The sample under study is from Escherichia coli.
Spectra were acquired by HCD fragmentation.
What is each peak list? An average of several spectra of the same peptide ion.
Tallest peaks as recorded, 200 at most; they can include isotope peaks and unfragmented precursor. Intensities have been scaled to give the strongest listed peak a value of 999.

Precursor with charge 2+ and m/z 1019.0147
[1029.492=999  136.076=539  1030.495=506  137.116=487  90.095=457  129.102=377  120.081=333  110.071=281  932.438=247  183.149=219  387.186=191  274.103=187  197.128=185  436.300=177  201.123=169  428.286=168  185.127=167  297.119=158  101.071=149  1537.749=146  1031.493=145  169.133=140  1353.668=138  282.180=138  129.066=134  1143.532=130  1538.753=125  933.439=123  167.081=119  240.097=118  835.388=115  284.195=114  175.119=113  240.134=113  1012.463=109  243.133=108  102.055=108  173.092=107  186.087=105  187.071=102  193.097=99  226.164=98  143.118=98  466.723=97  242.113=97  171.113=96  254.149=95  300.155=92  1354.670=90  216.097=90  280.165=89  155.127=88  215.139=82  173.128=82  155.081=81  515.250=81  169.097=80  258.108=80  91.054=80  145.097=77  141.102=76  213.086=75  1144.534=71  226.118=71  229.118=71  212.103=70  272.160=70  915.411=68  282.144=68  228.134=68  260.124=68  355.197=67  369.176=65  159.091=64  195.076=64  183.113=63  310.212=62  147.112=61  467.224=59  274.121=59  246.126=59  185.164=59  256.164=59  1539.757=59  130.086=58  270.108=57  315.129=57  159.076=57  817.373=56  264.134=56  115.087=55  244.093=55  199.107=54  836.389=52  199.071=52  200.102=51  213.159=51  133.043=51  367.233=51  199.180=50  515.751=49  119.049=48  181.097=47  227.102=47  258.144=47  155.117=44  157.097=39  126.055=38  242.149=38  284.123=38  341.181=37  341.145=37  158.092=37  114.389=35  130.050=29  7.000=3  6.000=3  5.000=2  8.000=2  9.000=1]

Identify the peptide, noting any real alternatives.
LSGELPSPLNPPPGCAFNAR
Assignment confidence: 99%
Other possibilities: -

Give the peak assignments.
ion	m/z
imm. E	102.06
imm. F	120.08
y1-NH3	158.09
a2	173.13
y1	175.12
b2-H2O	183.11
b2	201.12
b3-H2O	240.13
b3	258.14
int. PSP-H2O	264.13
int. SGE	274.10
int. PSP	282.14
int. GEL	300.16
b4-H2O	369.18
b4	387.19
y10++	515.25
y10++ isotope	515.75
y8	835.39
y8 isotope	836.39
y9-NH3	915.41
y9	932.44
y9 isotope	933.44
y10-NH3	1012.46
y10	1029.49
y10 isotope	1030.50
y10 2nd isotope	1031.49
y11	1143.53
y11 isotope	1144.53
y13	1353.67
y13 isotope	1354.67
y15	1537.75
y15 isotope	1538.75
y15 2nd isotope	1539.76

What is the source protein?
Dipeptide transport ATP-binding protein DppF (dppF, P37313), residues 279 to 298.

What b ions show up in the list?
b2, b3 and b4.